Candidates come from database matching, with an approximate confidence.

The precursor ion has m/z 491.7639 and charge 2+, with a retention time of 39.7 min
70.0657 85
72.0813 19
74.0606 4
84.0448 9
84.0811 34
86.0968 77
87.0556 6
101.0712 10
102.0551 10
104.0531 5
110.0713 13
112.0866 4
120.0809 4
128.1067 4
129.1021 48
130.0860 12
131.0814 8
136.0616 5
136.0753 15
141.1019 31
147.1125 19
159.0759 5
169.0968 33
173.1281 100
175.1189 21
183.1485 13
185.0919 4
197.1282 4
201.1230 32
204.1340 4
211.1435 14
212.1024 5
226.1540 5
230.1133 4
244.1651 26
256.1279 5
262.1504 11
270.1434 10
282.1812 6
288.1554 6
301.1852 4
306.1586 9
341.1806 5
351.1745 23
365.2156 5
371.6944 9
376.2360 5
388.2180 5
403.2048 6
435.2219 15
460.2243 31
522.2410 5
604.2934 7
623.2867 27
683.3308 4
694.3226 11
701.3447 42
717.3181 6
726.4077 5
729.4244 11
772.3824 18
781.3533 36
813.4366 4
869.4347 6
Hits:
- LPAPSEGSPK: 99%
Molecular formula: C43H71N11O15; Monoisotopic mass: 981.5131 Da; Share of listed intensity explained: 47%; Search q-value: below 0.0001; Observed mass: 981.513 Da; Order not shown by the fragments: S5-E6, G7-S8
Identified fragments:
imm(P)	70.0657
imm(E-H2O)	84.0448
imm(K-NH3)	84.0811
imm(L/I)	86.0968
imm(E)	102.0551
y1-H2O	129.1021
y1-NH3	130.0860
y1	147.1125
a2	183.1485
b2	211.1435
y2-H2O	226.1540
y2	244.1651
internal APS	256.1279
b3	282.1812
y7++	351.1745
y4	388.2180
y9++	435.2219
y6	604.2934
y7-H2O	683.3308
y7	701.3447
y8	772.3824
y9	869.4347

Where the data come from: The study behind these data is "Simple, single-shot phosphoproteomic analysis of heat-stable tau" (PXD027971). Organisms in this study: Macaca mulatta and Rattus norvegicus. Sample details: material: dorsolateral prefrontal cortex; time: 19.5 years of age; age group: aged, low tau phosphorylation; extract: heat-stable fraction, total lysate (unenriched). The proteins underwent trypsin digestion. The instrument in this experiment was Q Exactive.